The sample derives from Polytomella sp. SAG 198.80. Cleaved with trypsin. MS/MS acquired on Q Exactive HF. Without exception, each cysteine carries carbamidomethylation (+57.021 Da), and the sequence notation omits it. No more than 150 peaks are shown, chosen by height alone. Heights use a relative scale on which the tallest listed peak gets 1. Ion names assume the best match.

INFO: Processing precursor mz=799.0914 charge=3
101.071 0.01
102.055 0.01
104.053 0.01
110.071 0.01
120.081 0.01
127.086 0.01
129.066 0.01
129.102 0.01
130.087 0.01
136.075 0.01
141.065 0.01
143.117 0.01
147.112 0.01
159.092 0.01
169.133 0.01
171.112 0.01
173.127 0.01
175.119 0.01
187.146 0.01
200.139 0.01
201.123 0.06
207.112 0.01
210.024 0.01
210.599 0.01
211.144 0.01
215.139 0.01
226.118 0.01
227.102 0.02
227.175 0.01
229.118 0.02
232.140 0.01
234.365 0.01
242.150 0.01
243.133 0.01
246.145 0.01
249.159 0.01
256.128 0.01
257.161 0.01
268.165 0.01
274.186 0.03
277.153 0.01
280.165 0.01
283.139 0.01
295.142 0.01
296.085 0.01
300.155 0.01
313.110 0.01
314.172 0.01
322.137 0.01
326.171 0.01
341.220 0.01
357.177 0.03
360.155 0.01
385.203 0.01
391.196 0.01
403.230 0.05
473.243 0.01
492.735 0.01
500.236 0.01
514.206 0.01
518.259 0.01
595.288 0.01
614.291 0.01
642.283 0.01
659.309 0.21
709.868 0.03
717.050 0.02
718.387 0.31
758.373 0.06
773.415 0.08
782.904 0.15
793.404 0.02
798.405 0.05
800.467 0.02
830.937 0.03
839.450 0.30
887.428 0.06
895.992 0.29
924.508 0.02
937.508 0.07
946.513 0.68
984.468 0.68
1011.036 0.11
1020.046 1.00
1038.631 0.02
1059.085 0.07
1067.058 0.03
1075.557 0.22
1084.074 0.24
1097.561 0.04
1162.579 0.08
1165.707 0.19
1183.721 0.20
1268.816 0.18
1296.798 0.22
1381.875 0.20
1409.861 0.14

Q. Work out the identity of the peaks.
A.
* 1020.05 = y16^2
* 946.51 = y15^2
* 718.39 = b6
* 839.45 = y13^2
* 895.99 = y14^2
* 1084.07 = y17^2
* 1075.56 = y17-NH3^2
* 782.90 = y12^2
* 1011.04 = y16-H2O^2
* 937.51 = y15-H2O^2
* 201.12 = a2
* 403.23 = y3
* 830.94 = y13-NH3^2
* 357.18 = b3
* 274.19 = y2
* 709.87 = y11-NH3^2
* 229.12 = b2
* 227.10 = int(EP)
* 518.26 = y4
* 175.12 = y1
* 391.20 = int(FKD)
* 120.08 = immonium F
* 101.07 = immonium Q
* 242.15 = int(LQ)
* 215.14 = int(TL)
* 187.15 = int(TL-CO)
* 257.16 = y2-NH3
* 227.18 = int(LI)
* 243.13 = int(IE)
* 102.06 = immonium E

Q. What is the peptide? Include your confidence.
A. DLQFTLIEPFRELFKDEVR (0.99)

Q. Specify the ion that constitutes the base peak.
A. What appears at m/z 1020.046 is y16^2, namely the last 16 residues (FTLIEPFRELFKDEVR), charge 2+.